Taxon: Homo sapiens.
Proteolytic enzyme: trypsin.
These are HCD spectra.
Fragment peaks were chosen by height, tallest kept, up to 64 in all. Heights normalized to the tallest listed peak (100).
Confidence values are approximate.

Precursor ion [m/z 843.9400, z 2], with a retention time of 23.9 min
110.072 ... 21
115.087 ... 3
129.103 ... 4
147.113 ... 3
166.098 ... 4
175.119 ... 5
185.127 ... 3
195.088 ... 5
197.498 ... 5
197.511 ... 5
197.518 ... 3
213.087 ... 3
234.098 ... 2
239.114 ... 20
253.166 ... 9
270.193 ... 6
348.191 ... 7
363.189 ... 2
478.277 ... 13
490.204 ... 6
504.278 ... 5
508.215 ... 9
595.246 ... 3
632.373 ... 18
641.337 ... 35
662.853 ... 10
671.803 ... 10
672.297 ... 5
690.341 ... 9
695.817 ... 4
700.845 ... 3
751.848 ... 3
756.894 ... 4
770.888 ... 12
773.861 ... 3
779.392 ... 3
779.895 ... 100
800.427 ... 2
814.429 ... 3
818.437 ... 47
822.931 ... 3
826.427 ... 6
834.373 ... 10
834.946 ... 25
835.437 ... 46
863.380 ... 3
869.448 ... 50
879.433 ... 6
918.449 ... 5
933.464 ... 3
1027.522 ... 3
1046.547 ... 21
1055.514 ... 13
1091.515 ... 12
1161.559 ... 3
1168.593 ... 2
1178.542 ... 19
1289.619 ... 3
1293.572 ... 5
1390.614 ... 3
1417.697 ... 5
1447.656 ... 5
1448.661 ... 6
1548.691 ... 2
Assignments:
- 147.113: y1
- 363.189: y3
- 632.373: y5
- 818.437: y7
- 933.464: y8
- 1046.547: y9
- 1417.697: y12
- 270.193: b2
- 641.337: b5
- 869.448: b7
- 1055.514: b9
- 1168.593: b10
- 662.853: b11 2+
- 770.888: b13 2+
- 129.103: y1-H2O
- 800.427: y7-H2O
- 253.166: b2-NH3
- 1027.522: a9
- 835.437: prec-NH3 2+
Ranking:
- LRQQDLDGELRSEK (high)
Calculated mass: 1685.8697 Da
Precursor mass error: -2.5 ppm
Bonds covered: 8 of 13
Protein's organism: Homo sapiens
Neutral mass: 1685.865 Da
Residues the ladder does not order: L1-R2, Q3-D5, G8-E9, S12-E13